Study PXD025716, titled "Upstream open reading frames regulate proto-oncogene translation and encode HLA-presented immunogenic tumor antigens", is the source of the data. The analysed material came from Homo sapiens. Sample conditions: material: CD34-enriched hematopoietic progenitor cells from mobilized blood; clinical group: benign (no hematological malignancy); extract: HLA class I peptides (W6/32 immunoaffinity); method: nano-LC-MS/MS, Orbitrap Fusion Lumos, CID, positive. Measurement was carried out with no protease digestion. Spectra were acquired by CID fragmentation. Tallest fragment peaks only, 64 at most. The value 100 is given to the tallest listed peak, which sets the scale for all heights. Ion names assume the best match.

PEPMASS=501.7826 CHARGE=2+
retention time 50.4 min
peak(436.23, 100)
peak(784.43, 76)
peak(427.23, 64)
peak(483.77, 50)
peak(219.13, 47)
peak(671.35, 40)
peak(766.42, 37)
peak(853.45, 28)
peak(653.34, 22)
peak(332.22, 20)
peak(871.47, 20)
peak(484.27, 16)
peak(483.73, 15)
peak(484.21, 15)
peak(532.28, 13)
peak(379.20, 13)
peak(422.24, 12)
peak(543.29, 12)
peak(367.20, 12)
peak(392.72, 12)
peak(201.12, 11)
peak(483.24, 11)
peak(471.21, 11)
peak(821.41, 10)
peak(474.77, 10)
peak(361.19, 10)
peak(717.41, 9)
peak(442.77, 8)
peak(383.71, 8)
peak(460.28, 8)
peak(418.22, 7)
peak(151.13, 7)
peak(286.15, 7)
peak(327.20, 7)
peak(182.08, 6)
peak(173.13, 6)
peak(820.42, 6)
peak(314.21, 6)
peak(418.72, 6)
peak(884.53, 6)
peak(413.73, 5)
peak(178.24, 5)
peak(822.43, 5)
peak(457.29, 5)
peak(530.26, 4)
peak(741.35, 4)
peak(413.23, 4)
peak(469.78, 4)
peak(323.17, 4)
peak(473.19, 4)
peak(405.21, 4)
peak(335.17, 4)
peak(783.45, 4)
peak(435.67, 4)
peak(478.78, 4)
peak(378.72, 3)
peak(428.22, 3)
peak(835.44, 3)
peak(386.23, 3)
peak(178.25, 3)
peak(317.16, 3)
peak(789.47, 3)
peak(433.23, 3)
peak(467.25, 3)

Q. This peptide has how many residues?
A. Length: 9 residues.

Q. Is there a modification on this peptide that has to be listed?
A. No modifications to list.

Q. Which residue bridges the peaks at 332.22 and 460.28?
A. Observed 128.06, residue mass 128.06, matched to glutamine (Q).

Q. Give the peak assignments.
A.
* 219.13 = y2 +SL
* 332.22 = y3 +L
* 460.28 = y4 +Q
* 717.41 = y7 +SGL
* 286.15 = b2 +ER
* 543.29 = b5 +SGL
* 671.35 = b6 +Q
* 784.43 = b7 +L
* 392.72 = b7 2+
* 871.47 = b8 +S
* 436.23 = b8 2+
* 201.12 = y2-H2O
* 314.21 = y3-H2O
* 653.34 = b6-H2O
* 766.42 = b7-H2O
* 383.71 = b7-H2O 2+
* 853.45 = b8-H2O
* 427.23 = b8-H2O 2+

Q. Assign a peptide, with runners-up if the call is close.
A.
#1 ERSGLQLSL, firm, 99%

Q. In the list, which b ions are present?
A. b2, b5, b6, b7 and b8.

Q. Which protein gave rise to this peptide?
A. Nuclear autoantigen Sp-100 (SP100, P23497), residues 164 to 172.

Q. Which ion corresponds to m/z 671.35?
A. The signal at m/z 671.35 is annotated b6: the first 6 residues (ERSGLQ), charge 1+.

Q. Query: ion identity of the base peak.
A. m/z 436.23 represents b8 2+, namely the first 8 residues (ERSGLQLS), charge 2+.